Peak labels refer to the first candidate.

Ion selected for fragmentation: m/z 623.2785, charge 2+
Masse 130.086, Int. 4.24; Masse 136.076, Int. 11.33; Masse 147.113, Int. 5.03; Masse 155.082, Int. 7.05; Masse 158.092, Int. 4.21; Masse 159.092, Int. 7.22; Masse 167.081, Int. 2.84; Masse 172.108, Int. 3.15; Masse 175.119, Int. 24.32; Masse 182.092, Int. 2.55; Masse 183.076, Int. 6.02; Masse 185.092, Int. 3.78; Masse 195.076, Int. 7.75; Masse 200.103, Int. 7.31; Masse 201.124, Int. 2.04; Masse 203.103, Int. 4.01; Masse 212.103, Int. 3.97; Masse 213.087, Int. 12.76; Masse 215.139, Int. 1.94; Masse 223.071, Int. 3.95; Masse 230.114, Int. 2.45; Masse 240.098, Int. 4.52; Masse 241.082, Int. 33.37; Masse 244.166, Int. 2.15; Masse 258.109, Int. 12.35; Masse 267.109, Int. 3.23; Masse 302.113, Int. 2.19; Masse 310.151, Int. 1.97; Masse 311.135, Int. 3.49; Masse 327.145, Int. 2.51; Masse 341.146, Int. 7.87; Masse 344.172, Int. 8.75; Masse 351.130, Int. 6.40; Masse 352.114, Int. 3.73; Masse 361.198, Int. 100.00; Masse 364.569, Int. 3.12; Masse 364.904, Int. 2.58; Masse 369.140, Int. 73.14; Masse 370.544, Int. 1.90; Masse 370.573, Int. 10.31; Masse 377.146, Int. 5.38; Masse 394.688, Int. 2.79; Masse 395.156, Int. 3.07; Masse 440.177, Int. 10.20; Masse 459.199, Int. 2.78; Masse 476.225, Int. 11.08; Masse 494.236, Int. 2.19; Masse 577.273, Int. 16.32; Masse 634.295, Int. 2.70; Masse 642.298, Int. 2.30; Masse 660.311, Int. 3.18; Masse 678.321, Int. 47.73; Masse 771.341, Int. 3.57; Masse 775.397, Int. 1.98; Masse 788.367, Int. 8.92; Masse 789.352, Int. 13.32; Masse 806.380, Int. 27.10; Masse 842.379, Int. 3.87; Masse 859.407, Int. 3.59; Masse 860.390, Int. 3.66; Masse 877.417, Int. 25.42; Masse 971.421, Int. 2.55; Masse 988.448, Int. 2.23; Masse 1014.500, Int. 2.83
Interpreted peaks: 158.092 = y1-NH3, 159.092 = immonium W, 172.108 = internal QA-CO, 175.119 = y1, 185.092 = internal TT-H2O, 200.103 = internal QA, 203.103 = internal TT, 212.103 = internal QT-H2O, 213.087 = a2, 223.071 = b2-H2O, 230.114 = internal QT, 240.098 = internal EQ-H2O, 241.082 = b2, 258.109 = internal EQ, 302.113 = internal DW, 341.146 = a3, 344.172 = y2-NH3, 351.130 = b3-H2O, 352.114 = b3-NH3, 361.198 = y2, 369.140 = b3, 394.688 = y6-H2O^2+, 440.177 = b4, 459.199 = y3-NH3, 476.225 = y3, 494.236 = y8-H2O^2+, 577.273 = y4, 660.311 = y5-H2O, 678.321 = y5, 788.367 = y6-H2O, 789.352 = y6-NH3, 806.380 = y6, 859.407 = y7-H2O, 860.390 = y7-NH3, 877.417 = y7, 988.448 = y8-NH3
First choice: (pyro)-QEQAQTTDWR
Confidence: confident
Modifications: cyclisation to pyroglutamate on the N-terminus | Chemical formula: C52H76N16O20 | Calculated monoisotopic mass: 1244.5422 Da | Mass error: +0.2 ppm | Bonds covered: 8 of 9 | From protein: Group XIIA secretory phospholipase A2 (PLA2G12A, Q9BZM1) | Location: 23-32 | Residues the ladder does not order: Q1-E2

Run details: Source organism: Homo sapiens. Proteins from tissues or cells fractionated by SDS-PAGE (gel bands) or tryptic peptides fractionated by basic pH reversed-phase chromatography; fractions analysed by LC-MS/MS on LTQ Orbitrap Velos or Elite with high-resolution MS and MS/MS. Sample conditions: clinical group: histologically normal; time: fetal; material: ovary; extract: SDS-PAGE gel protein fractionation; method: gel fractionation, LTQ Orbitrap Velos; fraction: 22. Peptides were fragmented with HCD.